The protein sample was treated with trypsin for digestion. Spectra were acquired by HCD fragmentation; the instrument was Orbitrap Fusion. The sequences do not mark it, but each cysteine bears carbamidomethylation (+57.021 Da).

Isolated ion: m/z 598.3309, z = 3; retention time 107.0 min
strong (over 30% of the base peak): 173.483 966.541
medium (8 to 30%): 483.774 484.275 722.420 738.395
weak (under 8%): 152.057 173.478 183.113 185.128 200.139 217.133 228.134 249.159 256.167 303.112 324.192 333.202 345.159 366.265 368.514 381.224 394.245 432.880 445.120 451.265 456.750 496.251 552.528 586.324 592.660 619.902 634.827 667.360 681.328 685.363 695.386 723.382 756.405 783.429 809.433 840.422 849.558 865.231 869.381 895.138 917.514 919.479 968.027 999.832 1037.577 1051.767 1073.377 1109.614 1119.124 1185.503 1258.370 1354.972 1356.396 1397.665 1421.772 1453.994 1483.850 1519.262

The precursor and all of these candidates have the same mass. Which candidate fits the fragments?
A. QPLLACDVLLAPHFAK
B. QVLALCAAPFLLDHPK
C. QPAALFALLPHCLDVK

Result: B, QVLALCAAPFLLDHPK. Matches among the b and y ions: 1 for A, 11 for B and 0 for C.

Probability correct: 99%
Fragment annotation: {"y3": 381.224, "y4": 496.251, "y6": 722.420, "y8": 966.541, "y8 2+": 483.774, "y9": 1037.577, "y11 2+": 634.827, "y14 2+": 783.429, "b2": 228.134, "b6": 685.363, "b7": 756.405, "b3-NH3": 324.192, "b4-H2O": 394.245, "b6-H2O": 667.360, "b7-H2O": 738.395, "b8-H2O": 809.433, "a2": 200.139, "precursor-NH3 3+": 592.660, "int(CAA)": 303.112, "int(ALC)": 345.159, "int(PFLLD)": 586.324, "int(PFLLDH)": 723.382, "y8 2+ isotope": 484.275}